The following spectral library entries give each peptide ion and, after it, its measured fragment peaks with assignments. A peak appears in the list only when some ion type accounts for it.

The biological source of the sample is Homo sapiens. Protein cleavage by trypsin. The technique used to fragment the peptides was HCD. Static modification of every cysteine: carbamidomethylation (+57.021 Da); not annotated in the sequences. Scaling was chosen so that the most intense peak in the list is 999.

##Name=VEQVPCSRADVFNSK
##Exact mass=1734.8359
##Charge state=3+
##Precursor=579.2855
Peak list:
101.07 | 126 "Imm-Q"
102.06 | 50 "Imm-E"
120.08 | 117 "Imm-F"
129.10 | 110 "y1-H2O"
130.09 | 65 "y1-NH3"
147.11 | 116 "y1"
201.12 | 361 "a2"
216.13 | 31 "y2-H2O"
229.12 | 246 "b2"
234.14 | 102 "y2"
331.16 | 26 "y3-NH3"
339.17 | 24 "b3-H2O"
348.19 | 64 "y3"
357.18 | 247 "b3"
495.26 | 36 "y4"
592.28 | 39 "y10++"
594.33 | 54 "y5"
631.80 | 30 "y11-H2O++"
632.29 | 101 "y11-NH3++"
640.81 | 999 "y11++"
687.29 | 56 "int PCSRAD"
690.34 | 205 "y12++"
745.36 | 53 "y13-H2O++"
745.86 | 197 "y13-NH3++"
754.37 | 211 "y13++"
809.89 | 60 "y14-H2O++"
818.89 | 102 "y14++"
1280.61 | 97 "y11"
Confidence in the match: high, 99%

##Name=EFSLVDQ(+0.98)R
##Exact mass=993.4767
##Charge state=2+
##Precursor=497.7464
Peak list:
120.08 | 172 "Imm-F"
158.09 | 21 "y1-NH3"
173.13 | 175 "int SL-CO"
175.12 | 168 "y1"
201.12 | 81 "int SL"
245.08 | 11 "int DQ(+0.98)"
249.12 | 468 "a2"
259.11 | 122 "b2-H2O"
277.12 | 67 "b2"
286.15 | 27 "y2-H2O"
287.13 | 39 "y2-NH3"
304.16 | 999 "y2"
346.14 | 200 "b3-H2O"
364.15 | 29 "b3"
402.16 | 27 "y3-NH3"
419.19 | 529 "y3"
459.22 | 68 "b4-H2O"
501.23 | 26 "y4-NH3"
518.26 | 717 "y4"
576.31 | 16 "b5"
631.34 | 239 "y5"
700.36 | 24 "y6-H2O"
718.37 | 694 "y6"
865.45 | 29 "y7"
Confidence in the match: high, 99%

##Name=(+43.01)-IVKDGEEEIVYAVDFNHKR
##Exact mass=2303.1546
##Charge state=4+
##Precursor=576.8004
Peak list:
102.06 | 158 "Imm-E"
120.08 | 38 "Imm-F"
129.10 | 530 "a1"
136.08 | 331 "Imm-Y"
157.10 | 122 "b1"
175.12 | 138 "y1"
185.17 | 89 "int IV-CO"
207.11 | 73 "int YA-CO"
213.16 | 70 "int IV"
235.11 | 125 "int YA"
235.14 | 121 "int VY-CO"
256.17 | 32 "b2"
263.14 | 93 "int VY"
286.14 | 28 "int AVD"
303.21 | 34 "y2"
334.18 | 78 "b6-H2O++"
351.20 | 63 "y5++"
383.87 | 50 "y9+++"
408.71 | 74 "y6++"
416.89 | 48 "y10+++"
430.19 | 28 "int KDGE"
440.27 | 38 "y3"
458.24 | 274 "y7++"
472.22 | 83 "b8++"
493.76 | 511 "y8++"
528.77 | 33 "b9++"
554.32 | 51 "y4"
566.29 | 35 "y9-H2O++"
566.78 | 64 "y9-NH3++"
572.54 | 55 "prec-NH3++++"
624.83 | 999 "y10++"
681.37 | 256 "y11++"
683.67 | 76 "y17+++"
684.01 | 138 "y17+++ isotope"
685.35 | 82 "b6"
701.39 | 120 "y5"
710.69 | 58 "b18+++"
711.03 | 84 "b18+++ isotope"
716.70 | 172 "y18+++"
736.89 | 30 "y12-H2O++"
737.39 | 32 "y12-H2O++ isotope"
745.89 | 108 "y12++"
810.41 | 32 "y13++"
814.40 | 101 "b7"
816.41 | 228 "y6"
915.49 | 124 "y7"
925.43 | 27 "b8-H2O"
943.44 | 497 "b8"
960.96 | 47 "y16++"
961.46 | 78 "y16++ isotope"
986.52 | 131 "y8"
1056.52 | 124 "b9"
1149.58 | 51 "y9"
1155.59 | 28 "b10"
Confidence in the match: high, 99%

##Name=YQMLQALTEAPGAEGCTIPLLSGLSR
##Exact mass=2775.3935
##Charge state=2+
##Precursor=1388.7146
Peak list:
136.08 | 212 "Imm-Y"
175.12 | 44 "y1"
200.10 | 28 "int QA"
215.14 | 17 "int LT"
227.18 | 21 "int LL"
242.15 | 35 "int LQ"
245.13 | 33 "y2-NH3"
260.11 | 26 "int QM"
262.15 | 49 "y2"
275.10 | 50 "b2-NH3"
292.13 | 506 "b2"
313.19 | 94 "int LQA"
373.19 | 132 "int QML"
375.24 | 30 "y3"
415.23 | 24 "y4-NH3"
423.17 | 291 "b3"
432.26 | 116 "y4"
444.23 | 85 "int MLQA"
501.25 | 29 "int QMLQ"
519.29 | 336 "y5"
536.26 | 110 "b4"
632.38 | 133 "y6"
707.36 | 31 "a6"
718.33 | 41 "b6-NH3"
735.35 | 175 "b6"
842.52 | 999 "y8"
848.45 | 36 "b7"
955.59 | 33 "y9"
1056.66 | 35 "y10"
1060.52 | 85 "b9-H2O"
1149.57 | 90 "b10"
Confidence in the match: high, 98%